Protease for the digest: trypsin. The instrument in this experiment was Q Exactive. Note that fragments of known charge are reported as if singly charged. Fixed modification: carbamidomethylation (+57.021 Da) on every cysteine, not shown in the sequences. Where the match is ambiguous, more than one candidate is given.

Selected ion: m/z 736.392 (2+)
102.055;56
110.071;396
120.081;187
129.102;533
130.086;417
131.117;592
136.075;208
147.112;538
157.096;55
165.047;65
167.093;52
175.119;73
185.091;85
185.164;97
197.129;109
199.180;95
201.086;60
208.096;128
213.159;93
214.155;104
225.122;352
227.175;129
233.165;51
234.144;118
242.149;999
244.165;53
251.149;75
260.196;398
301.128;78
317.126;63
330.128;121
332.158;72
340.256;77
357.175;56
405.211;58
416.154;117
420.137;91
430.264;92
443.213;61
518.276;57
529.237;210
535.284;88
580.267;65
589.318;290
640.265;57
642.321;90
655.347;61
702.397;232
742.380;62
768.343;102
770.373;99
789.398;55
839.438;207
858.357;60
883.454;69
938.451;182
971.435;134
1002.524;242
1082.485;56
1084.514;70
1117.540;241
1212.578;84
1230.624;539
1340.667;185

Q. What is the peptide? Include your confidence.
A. LQLDYHIAEEIK, 99%

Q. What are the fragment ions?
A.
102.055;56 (Imm-E)
110.071;396 (Imm-H)
120.081;187 (?)
129.102;533 (y1-H2O+)
130.086;417 (y1-NH3+)
131.117;592 (?)
136.075;208 (Imm-Y)
147.112;538 (y1+)
157.096;55 (?)
165.047;65 (?)
167.093;52 (?)
175.119;73 (?)
185.091;85 (?)
185.164;97 (?)
197.129;109 (?)
199.180;95 (?)
201.086;60 (internal AE)
208.096;128 (?)
213.159;93 (?)
214.155;104 (a2+)
225.122;352 (b2-NH3+)
227.175;129 (?)
233.165;51 (?)
234.144;118 (?)
242.149;999 (b2+)
244.165;53 (?)
251.149;75 (internal HI)
260.196;398 (y2+)
301.128;78 (internal YH)
317.126;63 (?)
330.128;121 (internal AEE)
332.158;72 (?)
340.256;77 (?)
357.175;56 (internal QLD)
405.211;58 (?)
416.154;117 (internal DYH)
420.137;91 (?)
430.264;92 (?)
443.213;61 (internal IAEE)
518.276;57 (y4+)
529.237;210 (internal LDYH)
535.284;88 (?)
580.267;65 (?)
589.318;290 (y5+)
640.265;57 (?)
642.321;90 (?)
655.347;61 (?)
702.397;232 (y6+)
742.380;62 (a6+)
768.343;102 (?)
770.373;99 (b6+)
789.398;55 (?)
839.438;207 (y7+)
858.357;60 (?)
883.454;69 (b7+)
938.451;182 (?)
971.435;134 (?)
1002.524;242 (y8+)
1082.485;56 (?)
1084.514;70 (?)
1117.540;241 (y9+)
1212.578;84 (b10+)
1230.624;539 (y10+)
1340.667;185 (y11-H2O+)

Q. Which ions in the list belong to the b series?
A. b2, b6, b7 and b10.

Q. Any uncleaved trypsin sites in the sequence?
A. None present.